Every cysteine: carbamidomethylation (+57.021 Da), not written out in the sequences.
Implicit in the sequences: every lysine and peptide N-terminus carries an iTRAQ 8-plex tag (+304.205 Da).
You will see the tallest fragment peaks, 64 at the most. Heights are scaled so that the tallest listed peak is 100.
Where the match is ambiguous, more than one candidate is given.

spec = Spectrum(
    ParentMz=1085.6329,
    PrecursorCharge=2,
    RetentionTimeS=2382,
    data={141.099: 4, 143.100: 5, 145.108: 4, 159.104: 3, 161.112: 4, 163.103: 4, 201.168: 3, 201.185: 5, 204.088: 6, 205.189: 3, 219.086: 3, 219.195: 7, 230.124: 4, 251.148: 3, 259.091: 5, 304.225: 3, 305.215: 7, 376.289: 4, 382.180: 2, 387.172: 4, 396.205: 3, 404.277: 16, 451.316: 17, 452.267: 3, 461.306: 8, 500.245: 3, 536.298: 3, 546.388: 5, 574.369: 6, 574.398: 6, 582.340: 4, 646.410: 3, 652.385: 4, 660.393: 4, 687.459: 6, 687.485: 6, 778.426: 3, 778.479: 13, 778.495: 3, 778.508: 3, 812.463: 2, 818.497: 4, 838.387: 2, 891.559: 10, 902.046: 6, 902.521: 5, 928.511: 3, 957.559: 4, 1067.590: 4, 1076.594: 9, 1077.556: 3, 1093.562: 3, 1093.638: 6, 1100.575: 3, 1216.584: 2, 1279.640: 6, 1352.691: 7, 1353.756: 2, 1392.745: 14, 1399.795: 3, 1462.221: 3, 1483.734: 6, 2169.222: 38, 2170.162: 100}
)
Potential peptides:
#1 VGIIMGSDSDLPVMK | 99%
Mods: only the fixed ones
Calculated mass: 2169.1999 Da
Share of listed intensity explained: 29%
Bond coverage: 8 of 14
Residues the ladder does not order: G6-D8, S9-D10, P12-M14
Peak assignments: {"a1": 376.289, "b1": 404.277, "y1": 451.316, "b2": 461.306, "a3": 546.388, "b4": 687.459, "y4": 778.479, "b5": 818.497, "y5": 891.559, "precursor-H2O++": 1076.594, "y7": 1093.638, "b10": 1279.640, "y10": 1352.691, "b11": 1392.745, "y11": 1483.734}

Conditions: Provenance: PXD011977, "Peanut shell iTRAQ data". The sample was obtained from Arachis hypogaea. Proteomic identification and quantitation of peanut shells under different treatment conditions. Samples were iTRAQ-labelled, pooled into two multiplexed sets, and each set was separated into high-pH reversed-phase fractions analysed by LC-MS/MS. Proteolysis was carried out with trypsin. The instrument in this experiment was TripleTOF 5600.